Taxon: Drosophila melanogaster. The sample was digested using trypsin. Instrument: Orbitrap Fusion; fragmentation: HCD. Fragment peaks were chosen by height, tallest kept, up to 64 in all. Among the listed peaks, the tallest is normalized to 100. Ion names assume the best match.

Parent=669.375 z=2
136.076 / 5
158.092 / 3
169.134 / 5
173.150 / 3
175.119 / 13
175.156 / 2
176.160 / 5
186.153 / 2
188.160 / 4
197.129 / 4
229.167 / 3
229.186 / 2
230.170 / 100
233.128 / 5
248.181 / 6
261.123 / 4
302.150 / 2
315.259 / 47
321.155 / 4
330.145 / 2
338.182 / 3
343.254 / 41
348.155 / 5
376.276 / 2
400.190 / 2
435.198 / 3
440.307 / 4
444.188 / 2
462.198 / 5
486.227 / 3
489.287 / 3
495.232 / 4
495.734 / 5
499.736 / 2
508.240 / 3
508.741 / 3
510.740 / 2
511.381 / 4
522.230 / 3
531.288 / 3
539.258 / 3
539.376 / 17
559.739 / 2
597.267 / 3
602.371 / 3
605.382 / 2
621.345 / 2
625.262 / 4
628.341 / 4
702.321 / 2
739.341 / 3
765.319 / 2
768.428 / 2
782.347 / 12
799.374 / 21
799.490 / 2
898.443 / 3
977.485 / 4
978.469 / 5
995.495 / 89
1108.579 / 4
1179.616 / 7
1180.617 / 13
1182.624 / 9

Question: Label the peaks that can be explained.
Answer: 175.119 y1 +R, 338.182 y2 +Y, 539.258 y4 +SN, 702.321 y5 +Y, 799.374 y6 +P, 400.190 y6++, 898.443 y7 +V, 995.495 y8 +P, 343.254 b1 +(tmt)-I, 440.307 b2 +P, 539.376 b3 +V, 799.490 b5 +PY, 158.092 y1-NH3, 321.155 y2-NH3, 435.198 y3-NH3, 522.230 y4-NH3, 782.347 y6-NH3, 977.485 y8-H2O, 978.469 y8-NH3, 315.259 a1, 511.381 a3, 169.134 internal PV-CO, 197.129 internal PV, 233.128 internal PY-CO, 261.123 internal PY, 330.145 internal PYS-H2O, 348.155 internal PYS, 462.198 internal PYSN, 625.262 internal PYSNY, 136.076 immonium Y, 230.170 cleaved tag

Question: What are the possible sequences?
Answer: (tmt)-IPVPYSNYR
Posterior probability: 99%
Other candidates: n/a

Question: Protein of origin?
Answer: Alpha-mannosidase (LManII, Q8IPB7), residues 520 to 528.

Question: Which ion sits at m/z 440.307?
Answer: The peak at m/z 440.307 comes from b2, that is, the first 2 residues (IP), charge 1+.

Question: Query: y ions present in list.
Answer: y1, y2, y4, y5, y6, y7 and y8.